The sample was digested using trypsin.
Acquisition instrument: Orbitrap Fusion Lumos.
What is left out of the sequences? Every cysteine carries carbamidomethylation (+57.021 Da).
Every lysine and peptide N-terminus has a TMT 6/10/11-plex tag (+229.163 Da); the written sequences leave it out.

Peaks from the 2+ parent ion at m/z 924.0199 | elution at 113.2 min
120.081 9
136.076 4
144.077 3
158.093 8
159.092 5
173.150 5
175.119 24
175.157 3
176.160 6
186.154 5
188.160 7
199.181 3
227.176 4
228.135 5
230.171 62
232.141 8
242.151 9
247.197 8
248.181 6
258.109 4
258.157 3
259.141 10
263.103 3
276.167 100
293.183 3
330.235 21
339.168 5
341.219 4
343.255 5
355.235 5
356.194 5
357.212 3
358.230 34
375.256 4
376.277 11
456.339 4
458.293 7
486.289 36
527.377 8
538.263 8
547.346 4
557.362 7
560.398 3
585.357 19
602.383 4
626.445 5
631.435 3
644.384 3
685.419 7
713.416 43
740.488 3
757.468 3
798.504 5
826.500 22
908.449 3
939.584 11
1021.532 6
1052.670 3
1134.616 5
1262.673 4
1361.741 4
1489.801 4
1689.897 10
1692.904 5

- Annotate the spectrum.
  y1 = 175.12, y2 = 276.17, y4 = 538.26, y7 = 908.45, y8 = 1021.53, y9 = 1134.62, y10 = 1262.67, y11 = 1361.74, y12 = 1489.80, b1 = 358.23, b2 = 486.29, b3 = 585.36, b4 = 713.42, b5 = 826.50, b6 = 939.58, b7 = 1052.67, y1-NH3 = 158.09, y2-H2O = 258.16, y2-NH3 = 259.14, a1 = 330.24, a2 = 458.29, a3 = 557.36, a4 = 685.42, a5 = 798.50, int IL-CO = 199.18, int IL = 227.18, int QV = 228.14, int QI = 242.15, int QE = 258.11, int FD = 263.10, int VQI = 341.22, int QIL = 355.24, int QVQ = 356.19, Imm-F = 120.08, whole tag = 230.17

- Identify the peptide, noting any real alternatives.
  QQVQILLQEFDTR [99%]

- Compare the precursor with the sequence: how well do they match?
  The calculated m/z equals 924.0149; accordingly, the error equals +5.5 ppm.

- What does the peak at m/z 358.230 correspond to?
  Ion b1 is the peak at m/z 358.230: the first residue (Q), charge 1+.